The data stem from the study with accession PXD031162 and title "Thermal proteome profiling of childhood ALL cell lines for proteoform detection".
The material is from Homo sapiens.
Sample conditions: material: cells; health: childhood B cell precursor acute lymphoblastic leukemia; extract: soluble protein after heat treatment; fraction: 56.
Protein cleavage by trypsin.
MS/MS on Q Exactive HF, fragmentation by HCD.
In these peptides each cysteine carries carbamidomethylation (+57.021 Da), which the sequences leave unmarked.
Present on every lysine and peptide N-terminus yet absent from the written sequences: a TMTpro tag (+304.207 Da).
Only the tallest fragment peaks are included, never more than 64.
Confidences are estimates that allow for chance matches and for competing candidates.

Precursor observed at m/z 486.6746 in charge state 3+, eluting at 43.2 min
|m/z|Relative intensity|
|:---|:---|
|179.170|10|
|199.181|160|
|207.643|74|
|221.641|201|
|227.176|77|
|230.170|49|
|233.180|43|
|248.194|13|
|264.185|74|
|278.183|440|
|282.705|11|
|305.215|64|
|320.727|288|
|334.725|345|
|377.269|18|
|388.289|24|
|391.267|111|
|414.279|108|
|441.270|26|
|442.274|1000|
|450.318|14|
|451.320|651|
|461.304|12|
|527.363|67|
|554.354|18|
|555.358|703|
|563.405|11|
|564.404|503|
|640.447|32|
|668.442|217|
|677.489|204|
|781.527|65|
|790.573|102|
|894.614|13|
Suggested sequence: HLILLIK
Assignment confidence: 0.99
PTMs: only the fixed ones
Elemental formula: C58[13C]14H126N12[15N]4O14
Calculated monoisotopic mass: 1456.9991 Da
Precursor mass error: +2.0 ppm
Share of listed intensity explained: 88%
Bond coverage: 6 of 6
Protein's organism: Homo sapiens
Observed mass: 1457.002 Da
Explained peaks:
m/z 199.181: internal-LI-CO
m/z 221.641: b1(2+)
m/z 227.176: internal-LI
m/z 278.183: b2(2+)
m/z 282.705: y2(2+)
m/z 305.215: intact tag
m/z 334.725: b3(2+)
m/z 391.267: b4(2+)
m/z 414.279: a1
m/z 442.274: b1
m/z 451.320: y1
m/z 527.363: a2
m/z 555.358: b2
m/z 564.404: y2
m/z 640.447: a3
m/z 668.442: b3
m/z 677.489: y3
m/z 781.527: b4
m/z 790.573: y4
m/z 894.614: b5